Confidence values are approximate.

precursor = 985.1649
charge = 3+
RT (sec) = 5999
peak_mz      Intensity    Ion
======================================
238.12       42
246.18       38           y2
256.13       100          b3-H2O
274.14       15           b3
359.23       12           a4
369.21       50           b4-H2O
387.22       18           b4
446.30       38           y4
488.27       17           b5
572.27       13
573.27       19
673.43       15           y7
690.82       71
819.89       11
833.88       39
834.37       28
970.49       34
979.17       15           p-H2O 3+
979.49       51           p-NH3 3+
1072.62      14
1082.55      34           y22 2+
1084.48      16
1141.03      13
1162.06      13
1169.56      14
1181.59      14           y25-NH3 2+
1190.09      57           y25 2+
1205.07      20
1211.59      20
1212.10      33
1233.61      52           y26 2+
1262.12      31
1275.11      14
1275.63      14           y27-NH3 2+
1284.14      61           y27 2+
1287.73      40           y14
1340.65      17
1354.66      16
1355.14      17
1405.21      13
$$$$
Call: ATTITSGGTPVQIDNTAGSATANLGAVSLVK plus a calcium ion in place of two protons (+37.947 Da), site not determined (prob. 40%)
Measured neutral mass: 2952.473 Da

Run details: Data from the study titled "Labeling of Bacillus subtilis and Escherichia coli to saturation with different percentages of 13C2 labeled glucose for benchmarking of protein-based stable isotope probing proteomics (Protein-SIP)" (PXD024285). Species listed for the study: Escherichia coli and Bacillus subtilis subsp. subtilis 6051-HGW. Conditions of this sample: strain: K12; material: cells; medium: M9 minimal medium with glucose; treatment: glucose-2-13C labeling; dose: 0% 13C2 glucose (natural abundance). The proteins underwent trypsin digestion. The fragmentation method was HCD, and the measurements were made on Q Exactive Plus.